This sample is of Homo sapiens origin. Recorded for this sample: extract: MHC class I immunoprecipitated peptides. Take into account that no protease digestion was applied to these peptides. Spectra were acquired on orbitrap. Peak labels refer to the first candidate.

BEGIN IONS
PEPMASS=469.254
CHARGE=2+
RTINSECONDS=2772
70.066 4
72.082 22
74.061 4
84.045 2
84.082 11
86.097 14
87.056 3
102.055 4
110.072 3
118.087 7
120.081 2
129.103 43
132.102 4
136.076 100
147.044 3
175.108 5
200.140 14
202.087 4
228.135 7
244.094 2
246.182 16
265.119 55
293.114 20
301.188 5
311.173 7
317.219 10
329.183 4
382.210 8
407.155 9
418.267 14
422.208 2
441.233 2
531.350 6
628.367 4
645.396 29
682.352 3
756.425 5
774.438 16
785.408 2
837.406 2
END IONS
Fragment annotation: 118.09 is y1 +V, 246.18 is y2 +K, 317.22 is y3 +A, 418.27 is y4 +T, 531.35 is y5 +L, 645.40 is y6 +N, 774.44 is y7 +E, 293.11 is b2 +YE, 407.16 is b3 +N, 628.37 is y6-NH3, 756.43 is y7-H2O, 265.12 is a2, 200.14 is AK internal, 228.14 is NL internal, 244.09 is EN internal, 301.19 is TAK internal, 311.17 is NLT-H2O internal, 329.18 is NLT internal, 72.08 is immonium V, 74.06 is immonium T, 84.05 is immonium E-H2O, 84.08 is immonium K-NH3, 86.10 is immonium L/I, 87.06 is immonium N, 102.06 is immonium E, 136.08 is immonium Y
First choice: YENLTAKV, 99%
PTMs: none
Formula: C42H68N10O14
Calculated mass: 936.4916 Da
Matched intensity: 82%
Order not shown by the fragments: none